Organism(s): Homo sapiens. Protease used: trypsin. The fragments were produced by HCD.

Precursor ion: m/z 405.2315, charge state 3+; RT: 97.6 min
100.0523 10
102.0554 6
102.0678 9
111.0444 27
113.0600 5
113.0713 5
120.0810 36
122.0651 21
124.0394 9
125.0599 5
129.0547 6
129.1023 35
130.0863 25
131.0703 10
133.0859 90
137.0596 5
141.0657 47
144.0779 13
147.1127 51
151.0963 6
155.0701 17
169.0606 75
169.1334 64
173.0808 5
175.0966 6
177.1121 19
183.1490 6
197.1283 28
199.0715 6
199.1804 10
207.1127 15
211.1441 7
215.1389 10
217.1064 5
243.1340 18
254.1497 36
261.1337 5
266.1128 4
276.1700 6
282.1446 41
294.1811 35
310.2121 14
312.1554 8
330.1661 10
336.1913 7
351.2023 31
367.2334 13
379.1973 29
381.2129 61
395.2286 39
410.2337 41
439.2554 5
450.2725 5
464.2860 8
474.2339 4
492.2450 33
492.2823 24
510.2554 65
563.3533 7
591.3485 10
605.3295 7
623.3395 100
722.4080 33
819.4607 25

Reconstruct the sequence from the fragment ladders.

The precursor, m/z 405.2315 with charge state 3+, has neutral mass 1212.673 Da.

The y series is read from the C-terminus and starts from water plus a proton (19.018):
y1 147.1127: +128.0949 = K
y2 294.1811: +147.0684 = F
y3 381.2129: +87.0318 = S
y4 510.2554: +129.0425 = E
y5 623.3395: +113.0841 = L/I
y6 722.4080: +99.0685 = V
y7 819.4607: +97.0527 = P
From: last y ion; to: whole peptide (MH+); difference: 394.22 = unidentified residues

From the N-terminus, the b series, with one proton (1.007) as its origin:
b 169.0606: +168.0533 = unidentified residues
b 282.1446: +113.0840 = L/I
b 395.2286: +113.0840 = L/I
b 492.2823: +97.0537 = P
b 591.3485: +99.0662 = V

What the steps support is <168.0533>LLPVLESFK; they leave the rest open. L is written for L/I.

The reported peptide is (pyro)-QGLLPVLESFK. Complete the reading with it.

168.0533: (pyro)-QG, 168.053 by calculation
Whole peptide: calculated 1212.675 Da, measured 1212.673.

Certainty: 0.99
Matched peaks: Imm-E at 102.0554 | Imm-F at 120.0810 | y1-H2O at 129.1023 | y1-NH3 at 130.0863 | a2 at 141.0657 | y1 at 147.1127 | b2 at 169.0606 | internal PV-CO at 169.1334 | internal LP-CO at 183.1490 | internal PV at 197.1283 | internal LP at 211.1441 | internal LE-CO at 215.1389 | internal LE at 243.1340 | a3 at 254.1497 | y2-H2O at 276.1700 | b3 at 282.1446 | y2 at 294.1811 | internal LPV at 310.2121 | internal LES-H2O at 312.1554 | internal LES at 330.1661 | a4 at 367.2334 | y3 at 381.2129 | b4 at 395.2286 | y7++ at 410.2337 | internal PVLE at 439.2554 | a5 at 464.2860 | y4-H2O at 492.2450 | b5 at 492.2823 | y4 at 510.2554 | a6 at 563.3533 | b6 at 591.3485 | y5-H2O at 605.3295 | y5 at 623.3395 | y6 at 722.4080 | y7 at 819.4607